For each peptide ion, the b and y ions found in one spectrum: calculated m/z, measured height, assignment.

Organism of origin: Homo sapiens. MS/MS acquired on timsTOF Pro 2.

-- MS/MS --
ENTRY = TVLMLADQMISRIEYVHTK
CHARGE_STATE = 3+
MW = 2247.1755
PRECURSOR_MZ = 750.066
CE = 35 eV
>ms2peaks
314.207=71 <b3>
385.219=39 <y3>
445.243=46 <y7^2>
445.248=37 <b4>
484.288=34 <y4>
558.332=27 <b5>
629.369=15 <b6>
647.351=32 <y5>
680.360=30 <b12^2>
688.871=32 <y11^2>
736.902=37 <b13^2>
744.396=36 <b7>
752.901=40 <y12^2>
776.394=19 <y6>
801.423=23 <b14^2>
810.414=35 <y13^2>
845.933=36 <y14^2>
889.478=22 <y7>
902.475=54 <y15^2>
932.489=24 <b16^2>
967.995=100 <y16^2>
1001.018=3 <b17^2>
1003.495=14 <b9>
1024.537=87 <y17^2>
1074.071=18 <y18^2>

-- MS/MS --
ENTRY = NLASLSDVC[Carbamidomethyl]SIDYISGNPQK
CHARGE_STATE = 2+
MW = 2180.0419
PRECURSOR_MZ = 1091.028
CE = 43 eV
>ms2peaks
299.171=100 <b3>
372.224=86 <y3>
386.203=44 <b4>
543.289=62 <y5>
586.320=45 <b6>
630.321=74 <y6>
701.346=44 <b7>
743.405=16 <y7>
800.415=49 <b8>
906.468=51 <y8>
960.445=54 <b9>
1021.495=38 <y9>
1047.478=48 <b10>
1160.562=40 <b11>
1221.611=62 <y11>
1381.642=37 <y12>

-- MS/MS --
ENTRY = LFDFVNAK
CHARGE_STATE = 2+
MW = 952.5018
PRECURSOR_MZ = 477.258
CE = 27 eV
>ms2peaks
218.150=15 <y2>
261.160=25 <b2>
332.193=30 <y3>
431.261=33 <y4>
578.330=33 <y5>
622.324=22 <b5>
693.357=100 <y6>
840.425=33 <y7>

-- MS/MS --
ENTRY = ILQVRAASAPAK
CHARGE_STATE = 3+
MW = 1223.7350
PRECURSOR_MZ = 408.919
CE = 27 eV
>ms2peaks
218.150=47 <y2>
315.203=88 <y3>
386.240=62 <y4>
420.259=65 <b8^2>
435.761=6 <y9^2>
454.302=58 <b4>
473.272=48 <y5>
499.791=24 <y10^2>
544.309=51 <y6>
556.333=100 <y11^2>
615.346=49 <y7>
771.447=34 <y8>
870.516=44 <y9>

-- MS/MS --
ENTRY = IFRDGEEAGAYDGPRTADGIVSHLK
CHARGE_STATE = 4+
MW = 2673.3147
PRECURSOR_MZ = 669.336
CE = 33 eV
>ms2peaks
260.197=11 <y2>
359.680=16 <b6^2>
397.256=9 <y3>
417.261=11 <b3>
424.201=21 <b7^2>
434.748=9 <y8^2>
459.719=29 <b8^2>
484.288=9 <y4>
488.230=11 <b9^2>
523.749=16 <b10^2>
532.288=15 <b4>
583.356=28 <y5>
589.309=8 <b5>
598.841=6 <y11^2>
605.280=6 <b11^2>
647.367=21 <y12^2>
662.794=13 <b12^2>
675.878=57 <y13^2>
696.440=6 <y6>
718.352=24 <b6>
733.392=84 <y14^2>
753.462=17 <y7>
814.923=60 <y15^2>
847.394=51 <b7>
850.442=41 <y16^2>
868.489=8 <y8>
878.952=100 <y17^2>
903.924=10 <b17^2>
914.471=27 <y18^2>
918.432=18 <b8>
939.526=4 <y9>
961.437=8 <b18^2>
975.453=27 <b9>
978.992=16 <y19^2>
989.948=21 <b19^2>
1040.573=7 <y10>
1046.490=24 <b10>
1209.553=6 <b11>
1324.580=3 <b12>
1350.749=6 <y13>

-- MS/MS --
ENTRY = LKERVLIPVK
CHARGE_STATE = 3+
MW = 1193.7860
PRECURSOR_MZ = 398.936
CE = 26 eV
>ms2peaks
246.181=18 <y2>
264.169=24 <b4^2>
313.703=27 <b5^2>
343.234=41 <y3>
370.245=63 <b6^2>
371.229=41 <b3>
412.789=54 <y7^2>
426.787=46 <b7^2>
456.318=14 <y4>
475.313=39 <b8^2>
477.311=56 <y8^2>
527.330=18 <b4>
541.358=74 <y9^2>
569.402=17 <y5>
626.398=41 <b5>
668.471=15 <y6>
739.482=100 <b6>
824.572=32 <y7>
852.567=46 <b7>
953.614=14 <y8>

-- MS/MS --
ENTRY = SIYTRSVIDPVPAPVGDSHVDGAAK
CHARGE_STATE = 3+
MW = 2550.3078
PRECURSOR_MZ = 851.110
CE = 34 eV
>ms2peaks
392.701=41 <y8^2>
478.725=31 <y10^2>
518.277=40 <b9^2>
566.803=59 <b10^2>
576.786=45 <y12^2>
616.338=20 <b11^2>
621.336=38 <b5>
660.831=100 <y14^2>
664.864=32 <b12^2>
697.363=19 <y7>
700.383=39 <b13^2>
710.365=29 <y15^2>
758.891=21 <y16^2>
784.395=22 <y8>
807.436=19 <b7>
816.405=33 <y17^2>
920.520=16 <b8>
956.443=33 <y10>
1035.547=21 <b9>
1044.048=26 <y21^2>
1055.512=16 <y11>
1103.561=21 <b21^2>
1152.564=15 <y12>
1223.601=9 <y13>
1231.668=55 <b11>
1232.645=26 <y24^2>
1320.654=3 <y14>
1399.758=22 <b13>

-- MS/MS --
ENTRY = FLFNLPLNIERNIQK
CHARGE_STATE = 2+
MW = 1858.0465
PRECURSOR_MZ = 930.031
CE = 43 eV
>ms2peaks
261.160=96 <b2>
408.228=100 <b3>
522.271=92 <b4>
635.355=83 <b5>
787.442=22 <y6>
1224.706=62 <y10>
1337.790=73 <y11>

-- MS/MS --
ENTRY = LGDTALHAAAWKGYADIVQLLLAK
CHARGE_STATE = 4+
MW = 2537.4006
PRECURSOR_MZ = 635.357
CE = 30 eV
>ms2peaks
343.234=70 <y6^2>
392.768=61 <y7^2>
444.318=54 <y4>
458.225=70 <b5>
557.402=48 <y5>
685.461=90 <y6>
708.367=49 <b7>
716.432=35 <y13^2>
728.373=5 <b14^2>
763.891=61 <b15^2>
784.529=92 <y7>
809.472=6 <y14^2>
821.405=100 <b16^2>
877.947=70 <b17^2>
897.613=25 <y8>
916.027=38 <y17^2>
921.479=34 <b10>
991.510=53 <b19^2>
1012.640=48 <y9>
1048.052=45 <b20^2>
1083.677=35 <y10>
1107.558=64 <b11>
1303.762=67 <y12>

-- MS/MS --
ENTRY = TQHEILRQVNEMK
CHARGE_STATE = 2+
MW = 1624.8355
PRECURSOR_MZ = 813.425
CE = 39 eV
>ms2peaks
367.172=73 <b3>
407.196=79 <y3>
521.239=53 <y4>
722.383=100 <b6>
878.484=46 <b7>
904.467=50 <y7>
1130.635=89 <y9>
1219.654=78 <b10>
1259.678=46 <y10>
1348.697=58 <b11>
1396.737=59 <y11>

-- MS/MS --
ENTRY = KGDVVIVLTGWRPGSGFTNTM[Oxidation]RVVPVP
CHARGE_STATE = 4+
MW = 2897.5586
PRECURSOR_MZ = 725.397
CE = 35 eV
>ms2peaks
301.151=93 <b3>
312.192=38 <y3>
400.219=55 <b4>
412.766=77 <b8^2>
463.289=63 <b9^2>
499.287=99 <b5>
612.372=92 <b6>
710.866=100 <y13^2>
711.417=92 <b13^2>
711.440=64 <b7>
739.377=36 <y14^2>
787.903=88 <y15^2>
824.524=50 <b8>
865.954=76 <y16^2>
885.489=70 <b17^2>
925.572=32 <b9>
987.504=77 <y18^2>
1038.028=71 <y19^2>
1144.104=71 <y21^2>